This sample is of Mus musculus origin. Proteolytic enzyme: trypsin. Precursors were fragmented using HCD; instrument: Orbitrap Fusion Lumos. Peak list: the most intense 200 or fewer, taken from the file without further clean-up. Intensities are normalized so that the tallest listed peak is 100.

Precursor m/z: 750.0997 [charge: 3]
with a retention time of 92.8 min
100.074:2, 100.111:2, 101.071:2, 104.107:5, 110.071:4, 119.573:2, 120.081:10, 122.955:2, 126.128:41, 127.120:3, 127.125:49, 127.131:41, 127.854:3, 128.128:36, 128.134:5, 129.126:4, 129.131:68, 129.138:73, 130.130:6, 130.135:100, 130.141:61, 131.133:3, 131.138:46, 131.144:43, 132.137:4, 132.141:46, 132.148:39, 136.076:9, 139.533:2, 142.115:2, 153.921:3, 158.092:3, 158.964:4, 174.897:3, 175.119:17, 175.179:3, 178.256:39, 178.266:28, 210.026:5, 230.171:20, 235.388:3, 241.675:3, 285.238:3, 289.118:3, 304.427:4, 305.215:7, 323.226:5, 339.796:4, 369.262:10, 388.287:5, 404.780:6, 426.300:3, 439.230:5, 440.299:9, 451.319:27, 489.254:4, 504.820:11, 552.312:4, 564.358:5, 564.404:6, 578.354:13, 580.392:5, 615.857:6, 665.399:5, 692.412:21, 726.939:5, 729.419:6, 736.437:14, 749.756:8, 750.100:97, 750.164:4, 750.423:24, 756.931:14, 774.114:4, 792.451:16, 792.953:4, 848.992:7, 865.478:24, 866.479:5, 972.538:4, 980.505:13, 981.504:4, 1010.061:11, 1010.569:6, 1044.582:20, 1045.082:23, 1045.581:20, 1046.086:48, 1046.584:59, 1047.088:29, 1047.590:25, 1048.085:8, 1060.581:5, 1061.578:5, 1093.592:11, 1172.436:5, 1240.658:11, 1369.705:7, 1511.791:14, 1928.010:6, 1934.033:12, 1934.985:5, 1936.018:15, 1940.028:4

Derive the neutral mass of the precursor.
2247.277 Da [(m/z − 1.00728) × 3].

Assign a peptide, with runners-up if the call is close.
(+304.21)-K(+304.21)AAEFLDEALLTYR
Estimated probability: 99%

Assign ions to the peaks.
175.119 [y1], 439.230 [y3], 552.312 [y4], 665.399 [y5], 736.437 [y6], 865.478 [y7], 980.505 [y8], 1093.592 [y9], 1240.658 [y10], 1369.705 [y11], 369.262 [b1++], 404.780 [b2++], 440.299 [b3++], 504.820 [b4++], 578.354 [b5++], 692.412 [b7++], 756.931 [b8++], 792.451 [b9++], 848.992 [b10++], 158.092 [y1-NH3], 750.100 [parent+++], 120.081 [imm(F)], 136.076 [imm(Y)], 305.215 [intact tag], 126.128 [reporter ion], 127.120 [reporter ion], 127.125 [reporter ion], 127.131 [reporter ion], 128.128 [reporter ion], 128.134 [reporter ion], 129.126 [reporter ion], 129.131 [reporter ion], 129.138 [reporter ion], 130.130 [reporter ion], 130.135 [reporter ion], 130.141 [reporter ion], 131.133 [reporter ion], 131.138 [reporter ion], 131.144 [reporter ion], 132.137 [reporter ion], 132.141 [reporter ion], 132.148 [reporter ion], 792.953 [b9++ M+1], 866.479 [y7 M+1], 981.504 [y8 M+1]

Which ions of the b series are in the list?
b1, b2, b3, b4, b5, b7, b8, b9 and b10.

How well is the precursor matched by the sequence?
The computed m/z is 750.0993; the error is therefore +0.6 ppm.